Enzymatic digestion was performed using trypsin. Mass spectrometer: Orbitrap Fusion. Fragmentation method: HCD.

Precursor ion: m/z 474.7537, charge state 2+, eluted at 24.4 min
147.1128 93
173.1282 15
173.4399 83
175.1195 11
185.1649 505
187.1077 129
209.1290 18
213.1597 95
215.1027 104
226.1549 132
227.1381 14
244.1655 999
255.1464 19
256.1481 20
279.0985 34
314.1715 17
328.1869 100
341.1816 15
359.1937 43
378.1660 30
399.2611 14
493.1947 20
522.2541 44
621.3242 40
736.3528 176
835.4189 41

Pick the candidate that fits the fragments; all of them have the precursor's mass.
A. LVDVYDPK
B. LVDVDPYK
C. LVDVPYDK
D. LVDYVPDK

Chosen: A (LVDVYDPK). The counts of b and y ions that match are 9 for A, 7 for B, 7 for C and 7 for D.

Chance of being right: 99%
Annotated peaks:
147.1128: y1
185.1649: a2
187.1077: int. VD-CO
213.1597: b2
215.1027: int. VD
226.1549: y2-H2O
227.1381: y2-NH3
244.1655: y2
279.0985: int. YD
314.1715: int. VDV
328.1869: b3
341.1816: y3-H2O
359.1937: y3
378.1660: int. DVY
493.1947: int. DVYD
522.2541: y4
621.3242: y5
736.3528: y6
835.4189: y7